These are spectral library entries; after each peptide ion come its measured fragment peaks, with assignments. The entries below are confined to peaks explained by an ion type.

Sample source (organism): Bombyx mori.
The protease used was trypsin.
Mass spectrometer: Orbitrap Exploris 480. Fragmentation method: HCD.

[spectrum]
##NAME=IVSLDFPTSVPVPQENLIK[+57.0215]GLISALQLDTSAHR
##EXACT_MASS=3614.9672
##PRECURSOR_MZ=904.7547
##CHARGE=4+
ProductMz	Abundance	label
263.103	13	internal-DF
268.131	74	internal-PTS-H2O
282.183	49	b3-H2O
286.142	44	internal-PTS
300.194	43	b3
312.180	15	y2
316.152	77	internal-SLD
346.179	7	internal-FPT
355.163	23	internal-PQE
376.189	18	internal-LDF
383.220	10	y3
385.211	46	internal-PTSV
395.271	11	b4-H2O
415.220	19	internal-VSLD
455.231	7	y8-H2O^2+
455.727	13	y8-NH3^2+
463.221	26	internal-SLDF
470.255	18	y4
510.296	8	b5-H2O
528.306	30	b5
571.298	56	y5
581.333	16	internal-PTSVPV
657.368	11	b6-H2O
675.376	20	b6
686.326	70	y6
695.376	22	internal-PQENLI
787.775	24	y21^3+
799.411	71	y7
833.968	10	y15^2+
853.155	7	y23^3+
910.447	9	y8-NH3
927.471	64	y8
942.503	12	b9-H2O
960.508	7	b9
1004.079	7	y18^2+
1040.554	33	y9
1059.579	10	b10
1111.592	21	y10
1172.644	16	y21-NH3^2+
1181.156	100	y21^2+
1198.626	61	y11
1230.700	7	y22^2+
1279.221	86	y23^2+
1311.713	26	y12
1424.790	7	y13
1481.818	43	y14
1666.941	24	y15
Probability: 0.90